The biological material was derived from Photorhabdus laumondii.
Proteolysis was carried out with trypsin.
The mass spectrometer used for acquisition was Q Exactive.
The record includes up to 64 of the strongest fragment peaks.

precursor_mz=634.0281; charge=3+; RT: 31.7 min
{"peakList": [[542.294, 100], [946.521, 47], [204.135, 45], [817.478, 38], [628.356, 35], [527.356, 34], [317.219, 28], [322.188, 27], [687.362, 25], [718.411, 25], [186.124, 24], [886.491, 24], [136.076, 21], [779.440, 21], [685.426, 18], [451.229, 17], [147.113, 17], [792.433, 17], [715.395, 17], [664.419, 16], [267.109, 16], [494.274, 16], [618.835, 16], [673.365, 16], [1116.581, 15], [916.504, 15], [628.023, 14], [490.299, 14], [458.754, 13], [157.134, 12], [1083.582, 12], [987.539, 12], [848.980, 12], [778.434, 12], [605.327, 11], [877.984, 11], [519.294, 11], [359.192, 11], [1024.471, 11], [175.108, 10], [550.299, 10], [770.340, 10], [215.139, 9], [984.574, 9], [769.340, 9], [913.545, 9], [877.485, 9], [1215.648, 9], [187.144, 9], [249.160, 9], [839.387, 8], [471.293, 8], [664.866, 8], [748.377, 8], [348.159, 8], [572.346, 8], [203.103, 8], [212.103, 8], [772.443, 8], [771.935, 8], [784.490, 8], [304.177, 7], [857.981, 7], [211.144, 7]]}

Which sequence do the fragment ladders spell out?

The neutral mass is 1899.062 Da for the 3+ precursor at m/z 634.0281.

y series, read from the C-terminus, starting from water plus a proton (19.018):
y1 147.113: +128.095 = K
y2 204.135: +57.022 = G
y3 317.219: +113.084 = L/I
y5 527.356: +210.137 = a gap that may be L/I + P (this step gives no order)
y6 664.419: +137.063 = H
y7 779.440: +115.021 = D
y8 916.504: +137.064 = H
y9 987.539: +71.035 = A
y10 1116.581: +129.042 = E
y11 1215.648: +99.067 = V
From the final y ion to the whole peptide (MH+): 684.42 = an unresolved gap

In the b series, reading runs from the N-terminus and begins at a proton (1.007):
b2 186.124: +185.117 = a gap that may be G + K (this step gives no order)
b? 471.293: +285.169 = an unresolved gap
b? 572.346: +101.053 = T
b? 685.426: +113.080 = L/I
b? 784.490: +99.064 = V
b? 913.545: +129.055 = E
b? 984.574: +71.029 = A

Result: (185.117 Da)(285.169 Da)TLVEAHDH(210.137 Da)LGK, incomplete where a mass is shown. Mass does not tell L from I, so L stands for either.

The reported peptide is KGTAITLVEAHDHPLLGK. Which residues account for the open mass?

185.117 = KG (calculated 185.116)
285.169 = TAI (calculated 285.169)
210.137 = PL (calculated 210.137)
Calculated mass 1899.058 Da; observed 1899.062 Da.

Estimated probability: 99%
Ions assigned:
ion	m/z
y1	147.11
b2	186.12
internal IT-CO	187.14
y2	204.14
internal PL	211.14
internal IT	215.14
y3	317.22
y8(2+)	458.75
b5	471.29
y9(2+)	494.27
y5	527.36
b6	572.35
b12(2+)	618.84
precursor-H2O(3+)	628.02
precursor-NH3(3+)	628.36
y6	664.42
y12(2+)	664.87
b7	685.43
b13(2+)	687.36
y13(2+)	715.40
y14(2+)	771.94
y14(2+) 13C	772.44
y7	779.44
b8	784.49
b15(2+)	792.43
b16(2+)	848.98
y16(2+)	857.98
b17(2+)	877.49
y17-NH3(2+)	877.98
y17(2+)	886.49
b9	913.55
y8	916.50
b10	984.57
y9	987.54
y10	1116.58
y11	1215.65
Probable co-eluting peptide: AIHEVLDTITR, charge 2, m/z 634.35; its peaks: b3 322.19, b4 451.23, y4 490.30, b5 550.30, y5 605.33, y6 718.41, y7 817.48, y8 946.52, y9 1083.58